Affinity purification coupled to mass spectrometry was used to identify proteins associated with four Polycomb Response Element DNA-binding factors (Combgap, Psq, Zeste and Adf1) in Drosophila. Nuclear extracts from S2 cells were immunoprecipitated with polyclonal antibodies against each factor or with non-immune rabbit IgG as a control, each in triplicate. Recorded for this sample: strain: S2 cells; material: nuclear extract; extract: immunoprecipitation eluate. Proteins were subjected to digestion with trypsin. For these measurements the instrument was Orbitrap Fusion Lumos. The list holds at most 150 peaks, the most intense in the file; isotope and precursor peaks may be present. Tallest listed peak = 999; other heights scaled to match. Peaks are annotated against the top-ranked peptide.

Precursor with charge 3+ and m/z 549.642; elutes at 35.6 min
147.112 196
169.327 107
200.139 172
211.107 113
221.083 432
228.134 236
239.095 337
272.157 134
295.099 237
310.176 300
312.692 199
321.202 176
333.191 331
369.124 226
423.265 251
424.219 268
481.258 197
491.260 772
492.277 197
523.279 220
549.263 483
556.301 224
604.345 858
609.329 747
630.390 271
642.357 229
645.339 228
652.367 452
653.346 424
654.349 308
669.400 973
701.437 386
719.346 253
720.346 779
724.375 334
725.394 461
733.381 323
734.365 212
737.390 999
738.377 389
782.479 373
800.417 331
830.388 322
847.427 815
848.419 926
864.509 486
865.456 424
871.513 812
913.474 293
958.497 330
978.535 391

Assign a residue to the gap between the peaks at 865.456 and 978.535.
A difference of 113.079 is observed; it matches leucine or isoleucine (L/I), residue mass 113.084.

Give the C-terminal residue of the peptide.
K, lysine.

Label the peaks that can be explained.
y(6) = 737.390 | b(6) = 669.400 | y(7)-NH3 = 848.419 | y(7)-H2O = 847.427 | y(6)-NH3 = 720.346 | y(5) = 609.329 | b(6)-NH3 = 652.367 | y(7) = 865.456 | y(8) = 978.535 | b(7) = 782.479 | y(2) = 310.176 | y(7)-H2O^2+ = 424.219 | y(3) = 423.265 | b(5) = 556.301 | y(8)-NH3^2+ = 481.258 | y(1) = 147.112

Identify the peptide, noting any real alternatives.
IKEQGILQQGELYK (confident)

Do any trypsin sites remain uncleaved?
1, namely after K2.